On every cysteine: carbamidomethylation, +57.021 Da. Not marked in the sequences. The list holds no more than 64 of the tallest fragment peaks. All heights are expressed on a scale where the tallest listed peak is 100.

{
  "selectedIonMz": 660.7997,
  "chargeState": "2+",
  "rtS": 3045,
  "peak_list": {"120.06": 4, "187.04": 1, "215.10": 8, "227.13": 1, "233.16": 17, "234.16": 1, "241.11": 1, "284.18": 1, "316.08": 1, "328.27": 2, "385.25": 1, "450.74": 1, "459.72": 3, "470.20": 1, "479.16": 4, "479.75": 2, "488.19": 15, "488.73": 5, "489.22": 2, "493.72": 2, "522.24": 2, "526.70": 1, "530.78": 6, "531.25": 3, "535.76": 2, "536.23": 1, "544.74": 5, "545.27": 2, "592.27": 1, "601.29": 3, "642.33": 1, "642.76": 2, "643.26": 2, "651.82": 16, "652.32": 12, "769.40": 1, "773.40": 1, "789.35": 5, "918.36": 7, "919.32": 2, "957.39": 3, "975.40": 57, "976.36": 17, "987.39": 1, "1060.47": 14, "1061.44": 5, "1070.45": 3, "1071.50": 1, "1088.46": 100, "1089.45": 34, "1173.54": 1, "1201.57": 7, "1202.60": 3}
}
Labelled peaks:
1088.46 → b_10
975.40 → b_9
1089.45 → b_10 isotope
976.36 → b_9 isotope
233.16 → y_2
651.82 → precursor-H2O^2
488.19 → b_4
1060.47 → a_10
215.10 → y_2-H2O
918.36 → b_8
544.74 → b_10^2
789.35 → b_7
120.06 → y_1
459.72 → b_8^2
957.39 → b_9-H2O
1070.45 → b_10-H2O
919.32 → b_8 isotope
Match: TRDDGDEEGLLT
Certainty: 0.99
Intensity explained: 79% | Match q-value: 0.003 | Protein: RNA-binding protein Raly (RALY, Q9UKM9) | Residues: 275-286 | Taxon: Homo sapiens | Observed mass: 1319.585 Da

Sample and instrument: Source species: Homo sapiens. The protease here was trypsin. Spectra were recorded on Orbitrap Fusion Lumos using HCD fragmentation. MS2 resolution: low (0.5 m/z tolerance).